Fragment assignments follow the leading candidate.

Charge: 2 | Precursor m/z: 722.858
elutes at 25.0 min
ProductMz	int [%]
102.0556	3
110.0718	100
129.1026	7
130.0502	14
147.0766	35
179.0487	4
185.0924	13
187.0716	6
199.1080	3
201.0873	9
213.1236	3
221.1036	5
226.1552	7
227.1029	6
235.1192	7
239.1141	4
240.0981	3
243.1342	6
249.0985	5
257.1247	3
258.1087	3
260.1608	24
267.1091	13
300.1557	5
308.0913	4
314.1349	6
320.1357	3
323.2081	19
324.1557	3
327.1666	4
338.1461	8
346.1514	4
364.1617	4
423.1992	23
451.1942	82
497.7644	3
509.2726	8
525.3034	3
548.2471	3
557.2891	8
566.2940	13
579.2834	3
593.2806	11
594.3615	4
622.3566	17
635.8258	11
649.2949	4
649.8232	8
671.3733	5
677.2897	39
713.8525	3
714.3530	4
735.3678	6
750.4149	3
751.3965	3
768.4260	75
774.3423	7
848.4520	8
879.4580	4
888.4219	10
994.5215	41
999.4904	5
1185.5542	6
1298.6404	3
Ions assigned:
| m/z | ion |
|---|---|
| 147.0766 | y1 |
| 260.1608 | y2 |
| 671.3733 | y6 |
| 768.4260 | y7 |
| 994.5215 | y9 |
| 497.7644 | y9(2+) |
| 566.2940 | y10(2+) |
| 185.0924 | b2 |
| 314.1349 | b3 |
| 451.1942 | b4 |
| 548.2471 | b5 |
| 677.2897 | b6 |
| 774.3423 | b7 |
| 999.4904 | b9 |
| 1185.5542 | b11 |
| 593.2806 | b11(2+) |
| 1298.6404 | b12 |
| 649.8232 | b12(2+) |
| 130.0502 | y1-NH3 |
| 243.1342 | y2-NH3 |
| 557.2891 | y5-NH3 |
| 750.4149 | y7-H2O |
| 751.3965 | y7-NH3 |
| 879.4580 | y8-H2O |
| 423.1992 | a4 |
| 649.2949 | a6 |
| 713.8525 | precursor-H2O(2+) |
| 187.0716 | int(GE) |
| 199.1080 | int(PE-CO) |
| 201.0873 | int(AE) |
| 226.1552 | int(PK) |
| 227.1029 | int(PE) |
| 235.1192 | int(HP) |
| 239.1141 | int(EH-CO) |
| 249.0985 | int(EH-H2O) |
| 267.1091 | int(EH) |
| 300.1557 | int(GEL) |
| 320.1357 | int(AEH-H2O) |
| 323.2081 | int(PPK) |
| 324.1557 | int(PEP) |
| 338.1461 | int(AEH) |
| 346.1514 | int(EHP-H2O) |
| 364.1617 | int(EHP) |
| 509.2726 | int(PPKGE) |
| 525.3034 | int(PKGEL) |
| 622.3566 | int(PPKGEL) |
| 102.0556 | immonium E |
| 110.0718 | immonium H |
| 714.3530 | precursor-H2O(2+) 13C |
Peptide candidates: {"(ac)-AAEHPEPPKGELQ": "99%"}
Modified residues: acetylation on the N-terminus
Calculated mass: 1443.6994 Da
Explained intensity: 90%
Backbone bonds with an ion: 9 of 12
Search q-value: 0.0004
Protein's organism: Mus musculus
Measured neutral mass: 1443.701 Da

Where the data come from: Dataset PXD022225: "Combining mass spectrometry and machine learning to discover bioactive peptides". Sample organism: Mus musculus. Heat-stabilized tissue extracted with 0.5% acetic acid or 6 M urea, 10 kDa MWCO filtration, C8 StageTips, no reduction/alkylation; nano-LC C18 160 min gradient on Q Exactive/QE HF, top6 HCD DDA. No protease digestion was performed before the peptides were measured. Spectra were acquired by HCD fragmentation.